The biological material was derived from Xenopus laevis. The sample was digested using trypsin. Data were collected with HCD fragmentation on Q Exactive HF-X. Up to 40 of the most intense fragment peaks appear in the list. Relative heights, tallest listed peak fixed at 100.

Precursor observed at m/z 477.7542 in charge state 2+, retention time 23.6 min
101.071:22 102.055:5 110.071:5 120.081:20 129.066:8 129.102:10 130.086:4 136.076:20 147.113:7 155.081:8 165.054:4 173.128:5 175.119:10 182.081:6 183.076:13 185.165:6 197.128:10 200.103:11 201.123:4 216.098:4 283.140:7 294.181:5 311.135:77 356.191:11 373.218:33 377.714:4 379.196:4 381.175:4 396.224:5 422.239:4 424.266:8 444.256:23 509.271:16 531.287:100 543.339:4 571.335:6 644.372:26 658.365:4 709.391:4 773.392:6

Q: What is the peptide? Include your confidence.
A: (-17.03)-QAQISAPTR (confident)

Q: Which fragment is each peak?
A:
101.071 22 imm(Q)
102.055 5 ?
110.071 5 ?
120.081 20 ?
129.066 8 ?
129.102 10 ?
130.086 4 ?
136.076 20 ?
147.113 7 ?
155.081 8 a2
165.054 4 ?
173.128 5 int IS-CO
175.119 10 y1
182.081 6 ?
183.076 13 b2
185.165 6 ?
197.128 10 ?
200.103 11 int AQ
201.123 4 int IS
216.098 4 ?
283.140 7 a3
294.181 5 ?
311.135 77 b3
356.191 11 y3-NH3
373.218 33 y3
377.714 4 y7-H2O++
379.196 4 ?
381.175 4 ?
396.224 5 ?
422.239 4 y8++
424.266 8 ?
444.256 23 y4
509.271 16 ?
531.287 100 y5
543.339 4 ?
571.335 6 ?
644.372 26 y6
658.365 4 ?
709.391 4 ?
773.392 6 ?